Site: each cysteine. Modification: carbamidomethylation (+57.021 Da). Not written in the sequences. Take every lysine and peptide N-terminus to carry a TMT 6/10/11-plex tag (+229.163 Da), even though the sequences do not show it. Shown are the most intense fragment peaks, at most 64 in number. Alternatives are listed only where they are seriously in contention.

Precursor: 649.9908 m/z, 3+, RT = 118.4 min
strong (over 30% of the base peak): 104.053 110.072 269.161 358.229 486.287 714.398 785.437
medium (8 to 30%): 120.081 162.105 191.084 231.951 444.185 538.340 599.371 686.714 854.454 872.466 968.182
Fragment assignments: 269.161: y2+ | 358.229: b1+ | 486.287: b2+ | 599.371: b3+ | 714.398: b4+ | 785.437: b5+ | 872.466: b6+ | 854.454: b6-H2O+ | 104.053: imm. M | 110.072: imm. H | 120.081: imm. F
Assignment: QQLDASMADTFLEHL [0.99]
PTMs: only the fixed ones; Calculated monoisotopic mass: 1946.9611 Da; Error: -5.4 ppm; Explained intensity: 81%; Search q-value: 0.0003; Protein match: Pyruvate kinase (pklr, Q7SXK3); Position in protein: 22-36; Measured neutral mass: 1946.951 Da; Peptide ends: one end was not made by the enzyme; Stretches of unproven order: M7-E13, H14-L15

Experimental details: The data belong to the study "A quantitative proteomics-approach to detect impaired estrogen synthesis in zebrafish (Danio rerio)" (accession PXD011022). The specimen is from Danio rerio. enzyme=trypsin. The mass spectrometer used for acquisition was Q Exactive.